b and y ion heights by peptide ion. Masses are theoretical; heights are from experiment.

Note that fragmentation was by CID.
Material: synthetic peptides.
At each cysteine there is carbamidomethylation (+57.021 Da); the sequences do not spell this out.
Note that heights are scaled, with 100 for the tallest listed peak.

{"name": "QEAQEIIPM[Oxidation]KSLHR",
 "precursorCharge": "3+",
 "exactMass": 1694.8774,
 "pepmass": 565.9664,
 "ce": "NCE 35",
 "MZ": [175.119,213.135,258.108,312.178,320.698,329.146,394.216,425.262,442.742,457.204,499.284,512.294,555.826,586.247,592.803,620.348,636.319,640.389,684.377,692.861,699.331,719.895,761.390,784.417,787.424,812.415,884.477,909.468,997.561,1056.503],
 "intensity": [4,6,9,8,1,8,1,2,100,1,52,8,77,3,1,59,2,3,19,1,3,39,9,6,2,4,17,1,1,1],
 "annotation": ["y1","y3++","b2","y2","y5++","b3","y6++","y3","y7++","b4","y8++","y4","y9++","b5","b10++","y10++","b11++","y5","y11++","b12++","b6","y12++","b13++","y13++","y6","b7","y7","b8","y8","b9"]}

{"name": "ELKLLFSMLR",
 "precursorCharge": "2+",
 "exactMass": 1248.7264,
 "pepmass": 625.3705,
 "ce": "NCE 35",
 "MZ": [175.119,243.134,288.203,299.202,327.176,371.229,383.718,416.252,419.243,440.260,481.773,484.313,504.307,506.276,538.315,560.849,597.397,653.344,744.465,766.428,831.497,879.512,962.538,1007.607,1075.622,1120.691],
 "intensity": [1,8,5,1,1,7,4,3,6,3,4,24,77,33,5,90,47,85,9,100,3,75,3,12,6,3],
 "annotation": ["y1","b2","y2","b5++","y5++","b3","y6++","b7++","y3","y7++","b8++","b4","y8++","y4","b9++","y9++","b5","y5","b6","y6","b7","y7","b8","y8","b9","y9"]}

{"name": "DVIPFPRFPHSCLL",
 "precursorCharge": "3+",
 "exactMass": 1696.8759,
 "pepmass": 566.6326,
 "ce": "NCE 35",
 "MZ": [215.103,245.186,315.157,328.187,405.217,413.235,425.239,437.218,486.769,515.269,535.295,572.308,629.308,637.329,647.341,669.361,685.856,726.360,727.356,742.398,783.898,825.462,873.429,972.530,1029.530,1126.583,1273.651],
 "intensity": [8,1,1,8,1,1,1,2,2,1,1,1,1,1,1,1,100,1,2,35,4,1,1,1,1,1,1],
 "annotation": ["b2","y2","y5++","b3","y3","b7++","b4","y7++","b8++","y8++","b9++","b5","y5","y10++","b11++","b6","y11++","y6","b12++","y12++","b13++","b7","y7","b8","y8","y9","y10"]}

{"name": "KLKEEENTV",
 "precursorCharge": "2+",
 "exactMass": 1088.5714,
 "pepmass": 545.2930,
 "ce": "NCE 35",
 "MZ": [219.134,242.186,333.177,370.281,379.208,436.230,462.219,481.245,486.753,499.324,591.262,628.366,720.305,757.409,848.400,871.452,961.484,972.500],
 "intensity": [13,10,1,9,1,8,3,5,100,8,4,8,3,13,11,18,17,3],
 "annotation": ["y2","b2","y3","b3","b6++","b7++","y4","y8++","b8++","b4","y5","b5","y6","b6","y7","b7","y8","b8"]}

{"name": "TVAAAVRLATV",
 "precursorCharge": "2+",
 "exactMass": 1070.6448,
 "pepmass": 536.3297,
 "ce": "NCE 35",
 "MZ": [201.123,219.134,272.160,280.182,290.171,335.206,343.198,391.748,403.255,414.235,436.272,477.790,513.303,559.356,658.425,669.404,729.462,782.488,800.499,853.525,871.536,954.573,970.604],
 "intensity": [13,47,8,1,3,1,6,2,5,8,3,37,5,12,15,12,11,12,8,100,33,5,1],
 "annotation": ["b2","y2","b3","y5++","y3","b7++","b4","b8++","y4","b5","y9++","b10++","b6","y5","y6","b7","y7","b8","y8","b9","y9","b10","y10"]}

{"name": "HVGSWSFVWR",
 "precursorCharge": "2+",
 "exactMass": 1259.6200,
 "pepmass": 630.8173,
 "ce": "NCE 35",
 "MZ": [237.135,284.137,294.156,347.687,361.198,381.188,401.188,460.267,484.243,512.754,562.288,567.267,607.335,654.299,694.367,801.368,880.446,900.436,967.478,1024.500,1086.516,1123.568],
 "intensity": [22,2,1,1,3,1,1,2,1,1,2,2,6,1,8,1,8,3,6,100,2,15],
 "annotation": ["b2","b5++","b3","y5++","y2","b4","b7++","y3","y7++","y8++","y9++","b5","y4","b6","y5","b7","y6","b8","y7","y8","b9","y9"]}

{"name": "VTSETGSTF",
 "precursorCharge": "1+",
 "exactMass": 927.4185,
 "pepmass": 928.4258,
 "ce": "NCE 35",
 "MZ": [267.134,411.187,417.198,512.235,518.246,575.267,641.278,662.299,728.310,763.347,829.357],
 "intensity": [4,3,5,74,31,68,19,66,100,97,10],
 "annotation": ["y2","y4","b4","y5","b5","b6","y6","b7","y7","b8","y8"]}

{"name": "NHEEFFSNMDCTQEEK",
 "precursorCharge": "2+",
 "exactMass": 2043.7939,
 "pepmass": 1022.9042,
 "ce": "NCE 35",
 "MZ": [381.152,405.198,510.194,533.257,568.727,621.242,634.304,657.263,694.776,706.256,756.780,768.311,794.335,804.331,832.832,885.330,891.363,897.353,909.362,949.851,1005.406,1040.402,1136.447,1154.445,1241.477,1251.474,1388.546,1411.504,1512.552,1535.614,1640.610,1664.657,1769.653,1793.699,1898.696],
 "intensity": [12,4,24,7,1,1,17,29,1,1,1,1,61,54,1,3,21,1,40,11,100,22,22,35,98,37,63,6,6,37,10,31,10,26,4],
 "annotation": ["b3","y3","b4","y4","b9++","y10++","y5","b5","y11++","b11++","b12++","y12++","y6","b6","y13++","b14++","b7","y14++","y7","b15++","b8","y8","b9","y9","y10","b10","y11","b11","b12","y12","b13","y13","b14","y14","b15"]}

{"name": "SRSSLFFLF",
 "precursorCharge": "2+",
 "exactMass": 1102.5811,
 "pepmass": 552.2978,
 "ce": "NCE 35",
 "MZ": [166.086,244.140,279.170,331.172,413.216,418.204,426.239,469.758,531.289,573.307,678.357,686.391,773.423,825.425,860.455,938.509,1016.556],
 "intensity": [7,1,14,1,8,1,11,100,9,5,16,1,1,28,1,39,1],
 "annotation": ["y1","b2","y2","b3","b7++","b4","y3","b8++","b5","y4","b6","y5","y6","b7","y7","b8","y8"]}

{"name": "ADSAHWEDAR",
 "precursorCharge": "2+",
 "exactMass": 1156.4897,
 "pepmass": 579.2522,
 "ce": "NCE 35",
 "MZ": [175.119,187.071,246.156,274.103,338.656,345.140,361.183,399.164,407.186,442.704,482.199,486.220,490.226,492.196,543.734,668.279,676.305,797.321,813.364,884.401,912.348,971.433,983.385],
 "intensity": [2,1,71,1,1,1,4,1,14,4,15,36,8,1,2,8,27,5,11,1,100,2,3],
 "annotation": ["y1","b2","y2","b3","y5++","b4","y3","b7++","y6++","y7++","b5","y8++","y4","b9++","y9++","b6","y5","b7","y6","y7","b8","y8","b9"]}